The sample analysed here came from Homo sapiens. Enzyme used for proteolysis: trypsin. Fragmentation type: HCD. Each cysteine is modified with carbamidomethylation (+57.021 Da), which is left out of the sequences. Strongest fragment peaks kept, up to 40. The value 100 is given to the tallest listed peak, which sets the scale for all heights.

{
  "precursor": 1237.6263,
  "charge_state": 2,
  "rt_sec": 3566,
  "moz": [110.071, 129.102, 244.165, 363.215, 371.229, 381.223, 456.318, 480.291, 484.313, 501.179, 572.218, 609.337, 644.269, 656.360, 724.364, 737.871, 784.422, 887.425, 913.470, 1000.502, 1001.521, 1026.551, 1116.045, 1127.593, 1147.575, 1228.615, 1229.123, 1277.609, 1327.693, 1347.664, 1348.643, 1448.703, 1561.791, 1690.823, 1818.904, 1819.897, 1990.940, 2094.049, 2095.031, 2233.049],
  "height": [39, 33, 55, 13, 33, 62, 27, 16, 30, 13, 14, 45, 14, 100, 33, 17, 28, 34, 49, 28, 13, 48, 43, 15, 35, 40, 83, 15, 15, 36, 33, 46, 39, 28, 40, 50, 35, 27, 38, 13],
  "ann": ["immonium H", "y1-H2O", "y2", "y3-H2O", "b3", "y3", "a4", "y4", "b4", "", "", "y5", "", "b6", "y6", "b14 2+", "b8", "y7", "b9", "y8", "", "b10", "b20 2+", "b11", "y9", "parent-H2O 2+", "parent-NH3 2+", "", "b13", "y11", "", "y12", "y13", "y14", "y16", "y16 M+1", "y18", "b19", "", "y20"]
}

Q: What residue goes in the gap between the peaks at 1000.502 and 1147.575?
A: Observed 147.073, residue mass 147.068, matched to phenylalanine (F).

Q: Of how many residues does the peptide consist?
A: Residue count: 22.

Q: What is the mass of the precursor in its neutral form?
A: M = (m/z − 1.00728) × 2 = 2473.238 Da.

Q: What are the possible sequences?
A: KIEIGDGAELTAEFLYDEVHPK (prob. 0.99)

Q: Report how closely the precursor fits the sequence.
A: Error +0.2 ppm vs. calculated m/z 1237.6261.

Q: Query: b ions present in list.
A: b3, b4, b6, b8, b9, b10, b11, b13, b14, b19 and b20.

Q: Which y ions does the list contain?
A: y2, y3, y4, y5, y6, y7, y8, y9, y11, y12, y13, y14, y16, y18 and y20.

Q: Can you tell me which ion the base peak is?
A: Peak m/z 656.360 -> b6: the first 6 residues (KIEIGD), charge 1+.